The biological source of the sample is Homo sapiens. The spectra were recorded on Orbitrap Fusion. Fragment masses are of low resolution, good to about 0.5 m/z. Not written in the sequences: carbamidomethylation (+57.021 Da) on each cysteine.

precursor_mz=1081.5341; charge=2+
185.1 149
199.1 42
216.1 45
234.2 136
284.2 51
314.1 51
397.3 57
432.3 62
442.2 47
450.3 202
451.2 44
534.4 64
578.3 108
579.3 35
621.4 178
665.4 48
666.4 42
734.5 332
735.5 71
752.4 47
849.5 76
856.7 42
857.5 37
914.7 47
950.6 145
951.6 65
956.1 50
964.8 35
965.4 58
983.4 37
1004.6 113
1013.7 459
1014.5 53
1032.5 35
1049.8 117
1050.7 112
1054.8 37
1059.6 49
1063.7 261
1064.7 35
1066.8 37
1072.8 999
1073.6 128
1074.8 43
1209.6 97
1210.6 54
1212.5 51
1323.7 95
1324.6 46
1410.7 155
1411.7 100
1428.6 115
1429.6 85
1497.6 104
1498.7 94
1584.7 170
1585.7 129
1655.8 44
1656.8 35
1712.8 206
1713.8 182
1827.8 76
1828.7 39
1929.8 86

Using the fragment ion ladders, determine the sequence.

The precursor at m/z 1081.5341 with charge 2+ has a neutral mass of 2161.054 Da.

y series from the C-terminal end, starting value H2O + H+ (19.018):
y 185.1: +166.1 = a gap, left open
y 284.2: +99.1 = V
y 397.3: +113.1 = L/I
y 534.4: +137.1 = H
y 621.4: +87.0 = S
y 734.5: +113.1 = L/I
y 849.5: +115.0 = D
y 950.6: +101.1 = T
y 1209.6: +259.0 = a mass that would fit C(+57.02) + V, or K/Q + M
y 1323.7: +114.1 = N
y 1410.7: +87.0 = S
y 1497.6: +86.9 = S
y 1584.7: +87.1 = S
y 1655.8: +71.1 = A
y 1712.8: +57.0 = G
y 1827.8: +115.0 = D
Taking the last y ion from MH+ leaves 334.3 = a gap, left open

b ladder, read from the N-terminal end, beginning with a proton (1.007):
b 234.2: +233.2 = a gap, left open
b 450.3: +216.1 = a mass that would fit D + T, or E + S
b 578.3: +128.0 = a mass that would fit K/Q, or A + G
b 665.4: +87.1 = S
b 752.4: +87.0 = S
b 1212.5: +460.1 = a gap, left open
b 1428.6: +216.1 = a mass that would fit D + T, or E + S

b 234.2 plus y 1827.8 differs from the neutral mass plus two protons by 101.1 = T

Partial sequence: (233.2 Da)TDGASSSN(259.0 Da)TDLSHLV(166.1 Da). L = Leu or Ile.

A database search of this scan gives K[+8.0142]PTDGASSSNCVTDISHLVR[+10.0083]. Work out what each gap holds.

Gap 233.2 -> K[+8.0142]P (233.162)
Gap 259.0 -> C[+57.0215]V (259.099)
Gap 166.1 -> R[+10.0083] (166.109)
Whole peptide: calculated 2161.055 Da, measured 2161.054.

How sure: confident, 99%
Fragment assignments: 185.1 y1; 216.1 b2-18; 234.2 b2; 284.2 y2; 397.3 y3; 432.3 b4-18; 450.3 b4; 451.2 b4 13C; 534.4 y4; 578.3 b6; 579.3 b6 13C; 621.4 y5; 665.4 b7; 734.5 y6; 752.4 b8; 849.5 y7; 950.6 y8; 951.6 y8 13C; 956.1 y18-18^2; 965.4 y18^2; 1004.6 y19-18^2; 1013.7 y19^2; 1032.5 y9-17; 1072.8 prec-18^2; 1209.6 y10; 1210.6 y10 13C; 1212.5 b12; 1323.7 y11; 1324.6 y11 13C; 1410.7 y12; 1411.7 y12 13C; 1428.6 b14; 1429.6 b14 13C; 1497.6 y13; 1498.7 y13 13C; 1584.7 y14; 1585.7 y14 13C; 1655.8 y15; 1656.8 y15 13C; 1712.8 y16; 1713.8 y16 13C; 1827.8 y17; 1828.7 y17 13C